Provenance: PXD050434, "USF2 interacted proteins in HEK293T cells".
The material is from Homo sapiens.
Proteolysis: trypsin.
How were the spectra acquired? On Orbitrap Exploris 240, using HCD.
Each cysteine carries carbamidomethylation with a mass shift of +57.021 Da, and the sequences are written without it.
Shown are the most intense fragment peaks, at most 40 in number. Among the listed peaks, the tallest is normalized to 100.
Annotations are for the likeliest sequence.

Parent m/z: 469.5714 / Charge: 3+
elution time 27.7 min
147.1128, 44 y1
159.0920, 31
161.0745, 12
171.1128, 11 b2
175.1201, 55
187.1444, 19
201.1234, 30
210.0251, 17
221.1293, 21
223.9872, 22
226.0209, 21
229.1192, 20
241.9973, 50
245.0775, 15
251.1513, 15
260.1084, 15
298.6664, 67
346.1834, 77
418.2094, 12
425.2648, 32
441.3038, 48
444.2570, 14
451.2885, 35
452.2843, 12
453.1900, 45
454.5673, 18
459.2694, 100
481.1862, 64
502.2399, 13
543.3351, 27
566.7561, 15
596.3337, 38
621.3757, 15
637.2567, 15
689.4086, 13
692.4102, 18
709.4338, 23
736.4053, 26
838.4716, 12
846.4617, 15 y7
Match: LGMMQEDIDKVK
Confidence: 90%
Calculated mass: 1405.6945 Da | Cleavages seen: 3 of 11 | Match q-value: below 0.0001 | Source protein: E3 ubiquitin-protein ligase DZIP3 (DZIP3, Q86Y13) | Precursor neutral mass: 1405.692 Da | Residues whose order the peaks leave open: L1-G2, M3-Q5, E6-V11